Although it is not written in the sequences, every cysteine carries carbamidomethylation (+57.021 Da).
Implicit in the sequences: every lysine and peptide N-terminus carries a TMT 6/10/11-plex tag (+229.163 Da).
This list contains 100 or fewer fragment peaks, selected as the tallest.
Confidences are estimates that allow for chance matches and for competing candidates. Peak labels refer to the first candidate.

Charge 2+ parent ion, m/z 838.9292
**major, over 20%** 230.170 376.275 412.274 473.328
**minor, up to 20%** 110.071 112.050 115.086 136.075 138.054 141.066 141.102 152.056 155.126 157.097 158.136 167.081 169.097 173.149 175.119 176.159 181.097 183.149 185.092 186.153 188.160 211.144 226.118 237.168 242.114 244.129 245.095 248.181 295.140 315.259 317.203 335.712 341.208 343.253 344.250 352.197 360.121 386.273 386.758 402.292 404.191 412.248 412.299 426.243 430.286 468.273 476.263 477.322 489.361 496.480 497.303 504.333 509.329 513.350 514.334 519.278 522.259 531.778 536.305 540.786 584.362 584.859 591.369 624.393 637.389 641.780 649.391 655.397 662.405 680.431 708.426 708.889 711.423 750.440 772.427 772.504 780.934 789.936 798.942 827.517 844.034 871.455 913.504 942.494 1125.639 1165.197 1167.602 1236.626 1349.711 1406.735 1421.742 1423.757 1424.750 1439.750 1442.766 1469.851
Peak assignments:
  230.170 whole tag
  315.259 a1+
  343.253 b1+
  376.275 y1+
  412.274 b2-H3PO4+
  477.322 y2+
  509.329 b3-H3PO4+
  624.393 y3+
  637.389 b4-H3PO4+
  708.426 b5-H3PO4+
  711.423 y4+
  789.936 precursor-H3PO4++
  871.455 y5+
  942.494 y6+
  1167.602 y8+
  1236.626 y9-H3PO4+
Proposed sequence: LS(+79.97)PQACSFTK
Match confidence: almost certain
Also possible: none
PTMs: phosphorylation on S2 | Chemical formula: C65[13C]8H120N15[15N]2O23PS | Error: +1.7 ppm | Cleavages seen: 8 of 9 | Source protein: Zinc finger protein 318 (ZNF318, Q5VUA4) | Protein positions: 1855-1864 | Species: Homo sapiens | Observed mass: 1675.844 Da | Order not fixed by the main ion series: P3-Q4

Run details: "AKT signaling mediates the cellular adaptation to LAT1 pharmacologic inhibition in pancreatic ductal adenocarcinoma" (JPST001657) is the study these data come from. Sample species: Homo sapiens. The protease here was trypsin. Instrument = Q Exactive.